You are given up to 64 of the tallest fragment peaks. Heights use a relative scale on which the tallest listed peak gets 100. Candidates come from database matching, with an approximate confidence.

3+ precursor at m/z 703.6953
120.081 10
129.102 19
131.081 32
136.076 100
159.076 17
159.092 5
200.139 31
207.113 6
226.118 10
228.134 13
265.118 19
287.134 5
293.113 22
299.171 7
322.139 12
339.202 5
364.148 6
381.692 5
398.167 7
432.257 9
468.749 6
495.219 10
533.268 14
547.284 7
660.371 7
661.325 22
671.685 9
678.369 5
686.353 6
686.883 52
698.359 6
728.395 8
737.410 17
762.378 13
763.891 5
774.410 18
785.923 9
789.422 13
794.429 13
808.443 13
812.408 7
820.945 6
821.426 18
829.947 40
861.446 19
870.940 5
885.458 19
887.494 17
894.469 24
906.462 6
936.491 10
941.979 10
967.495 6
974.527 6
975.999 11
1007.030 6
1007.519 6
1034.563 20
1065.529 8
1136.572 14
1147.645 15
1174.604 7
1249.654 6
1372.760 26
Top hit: SAYEANTPQLFLNIDREK [confident]
Modified residues: none | Elemental formula: C93H145N25O31 | Share of listed intensity explained: 72% | Backbone bonds with an ion: 13 of 17 | Taxon: Akkermansia muciniphila | Measured neutral mass: 2108.064 Da | Order taken from the database: S1-A2, P8-Q9, R16-K18
Peak annotations: imm. Y 136.076; y11^2 686.883; y14^2 829.947; a2 131.081; internal-LN-CO 200.139; y11 1372.760; y15^2 894.469; internal-YE 293.113; y8 1034.563; internal-YE-CO 265.118; y1-H2O 129.102; y15-H2O^2 885.458; y14-NH3^2 821.426; y6 774.410; y7 887.494; y12^2 737.410; b2 159.076; y9 1147.645; y13^2 794.429; internal-LN 228.134; b3 322.139; y16^2 975.999; imm. F 120.081; internal-PQ 226.118; y3 432.257; y13-NH3^2 785.923; y12-H2O^2 728.395; y5 660.371; y4 547.284; internal-AYE 364.148; y14-H2O^2 820.945; y16-NH3^2 967.495; internal-PQL 339.202; y11-NH3^2 678.369; internal-ANT 287.134

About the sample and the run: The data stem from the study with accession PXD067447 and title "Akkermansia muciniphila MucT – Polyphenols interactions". Sampled organism(s): Akkermansia muciniphila ATCC BAA-835. Conditions of this sample: strain: MucT (ATCC BAA-835); material: cells; medium: basal medium; treatment: vehicle control; time: 12 h. Proteins were digested with trypsin. Spectra were recorded on Orbitrap Exploris 480 using HCD fragmentation.